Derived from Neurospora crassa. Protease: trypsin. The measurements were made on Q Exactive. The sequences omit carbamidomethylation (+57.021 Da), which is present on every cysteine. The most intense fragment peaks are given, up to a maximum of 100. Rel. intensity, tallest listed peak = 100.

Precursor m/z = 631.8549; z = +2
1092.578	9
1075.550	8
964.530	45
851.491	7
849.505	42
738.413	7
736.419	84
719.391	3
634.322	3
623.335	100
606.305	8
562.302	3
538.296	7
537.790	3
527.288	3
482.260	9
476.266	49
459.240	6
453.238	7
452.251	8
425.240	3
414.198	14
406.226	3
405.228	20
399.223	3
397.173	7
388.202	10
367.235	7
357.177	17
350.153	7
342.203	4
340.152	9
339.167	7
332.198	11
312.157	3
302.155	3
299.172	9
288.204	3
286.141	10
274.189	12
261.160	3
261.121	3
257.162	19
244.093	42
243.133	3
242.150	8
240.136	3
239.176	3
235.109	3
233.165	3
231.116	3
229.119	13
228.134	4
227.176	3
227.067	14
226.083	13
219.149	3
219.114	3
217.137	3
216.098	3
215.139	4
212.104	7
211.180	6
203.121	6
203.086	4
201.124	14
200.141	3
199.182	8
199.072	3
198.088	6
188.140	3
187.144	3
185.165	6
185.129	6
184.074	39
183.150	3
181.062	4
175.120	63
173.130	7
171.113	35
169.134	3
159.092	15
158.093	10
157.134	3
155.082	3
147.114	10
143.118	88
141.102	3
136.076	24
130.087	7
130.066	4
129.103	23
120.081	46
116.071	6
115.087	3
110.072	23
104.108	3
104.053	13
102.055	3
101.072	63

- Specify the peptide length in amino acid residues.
  It contains 11 residues.

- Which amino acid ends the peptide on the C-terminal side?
  Residue: arginine (R).

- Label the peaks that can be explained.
  101.07 imm. Q; 104.05 imm. M; 120.08 imm. F; 143.12 a2; 158.09 y1-NH3; 171.11 b2; 175.12 y1; 199.18 internal-LL-CO; 201.12 internal-DL-CO; 203.09 internal-AM; 203.12 internal-MV-CO; 216.10 internal-QD-CO; 219.11 internal-FA; 227.18 internal-LL; 229.12 internal-DL; 231.12 internal-MV; 233.17 internal-LF-CO; 242.15 internal-LQ; 244.09 internal-QD; 257.16 y2-NH3; 261.16 internal-LF; 274.19 y2; 299.17 b3; 302.16 internal-AMV; 332.20 internal-LFA; 342.20 internal-DLL; 350.15 internal-FAM; 357.18 internal-LQD; 388.20 y3-NH3; 397.17 b4-NH3; 405.23 y3; 414.20 b4; 459.24 y4-NH3; 476.27 y4; 527.29 b5; 537.79 y9-H2O^2+; 606.31 y5-NH3; 623.34 y5; 719.39 y6-NH3; 736.42 y6; 849.51 y7; 964.53 y8; 1075.55 y9-NH3; 1092.58 y9

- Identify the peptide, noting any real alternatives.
  GLQDLLFAMVR
Posterior probability: 90%

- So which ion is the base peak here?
  At m/z 623.335 the ion is y5, which denotes the last 5 residues (FAMVR), charge 1+.

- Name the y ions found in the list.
  y1, y2, y3, y4, y5, y6, y7, y8 and y9.

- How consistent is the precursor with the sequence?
  The expected m/z is 631.8499, making the error +7.9 ppm.

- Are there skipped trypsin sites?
  Zero.